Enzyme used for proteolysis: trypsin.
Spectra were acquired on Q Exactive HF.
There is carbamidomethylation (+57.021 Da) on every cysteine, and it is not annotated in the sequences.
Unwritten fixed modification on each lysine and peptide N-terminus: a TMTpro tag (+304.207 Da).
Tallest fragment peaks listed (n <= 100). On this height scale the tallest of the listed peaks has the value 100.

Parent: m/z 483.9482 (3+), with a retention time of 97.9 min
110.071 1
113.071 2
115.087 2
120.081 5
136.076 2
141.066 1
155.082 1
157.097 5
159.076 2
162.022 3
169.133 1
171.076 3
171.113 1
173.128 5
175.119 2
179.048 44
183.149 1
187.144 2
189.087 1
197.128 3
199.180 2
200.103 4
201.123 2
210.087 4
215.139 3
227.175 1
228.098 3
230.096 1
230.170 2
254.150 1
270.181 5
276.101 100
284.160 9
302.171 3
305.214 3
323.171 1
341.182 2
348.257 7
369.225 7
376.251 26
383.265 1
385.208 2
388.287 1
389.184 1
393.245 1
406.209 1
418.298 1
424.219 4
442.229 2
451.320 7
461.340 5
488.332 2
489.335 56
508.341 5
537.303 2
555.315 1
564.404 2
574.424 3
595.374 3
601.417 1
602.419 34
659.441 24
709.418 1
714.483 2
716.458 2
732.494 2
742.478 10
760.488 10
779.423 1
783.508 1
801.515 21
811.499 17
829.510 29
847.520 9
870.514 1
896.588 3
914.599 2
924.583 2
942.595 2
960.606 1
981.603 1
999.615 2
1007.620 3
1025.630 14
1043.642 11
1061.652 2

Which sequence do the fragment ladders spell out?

The 3+ precursor ion, m/z 483.9482, has neutral mass 1448.823 Da.

y ions, from the C-terminus, starting at water plus a proton (19.018):
y1 179.048: +160.030 = C(+57.02)
y2 276.101: +97.053 = P
y3 389.184: +113.083 = L/I
Delta (MH+ - last y): 1060.65 = residues not identified by this step

b-ion ladder, read starting at the N-terminus, from a single proton (1.007):
b1 376.251: +375.244 = A with the terminal +304.21
b2 489.335: +113.084 = L/I
b3 602.419: +113.084 = L/I
b4 659.441: +57.022 = G
b5 760.488: +101.047 = T
b6 847.520: +87.032 = S
b7 960.606: +113.086 = L/I
b8 1061.652: +101.046 = T
From the end of the b ladder to the whole peptide (MH+, less water): 370.17 = residues not identified by this step

The matched peptide reads ALLGTSLTIPC and has a calculated mass of 1448.823 Da. These steps cannot tell L from I.

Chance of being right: 0.99
Peak assignments: 141.066 GT-H2O internal; 159.076 GT internal; 171.076 TS-H2O internal; 171.113 LG internal; 173.128 SL-CO internal; 179.048 y_1; 187.144 LT-CO internal; 189.087 TS internal; 197.128 LT-H2O internal; 199.180 LL-CO internal; 201.123 SL internal; 215.139 LT internal; 227.175 LL internal; 276.101 y_2; 284.160 TSL-H2O internal; 302.171 TSL internal; 305.214 cleaved tag; 348.257 a_1; 376.251 b_1; 389.184 y_3; 461.340 a_2; 489.335 b_2; 574.424 a_3; 602.419 b_3; 659.441 b_4; 732.494 a_5; 742.478 b_5-H2O; 760.488 b_5; 829.510 b_6-H2O; 847.520 b_6; 942.595 b_7-H2O; 960.606 b_7; 1043.642 b_8-H2O; 1061.652 b_8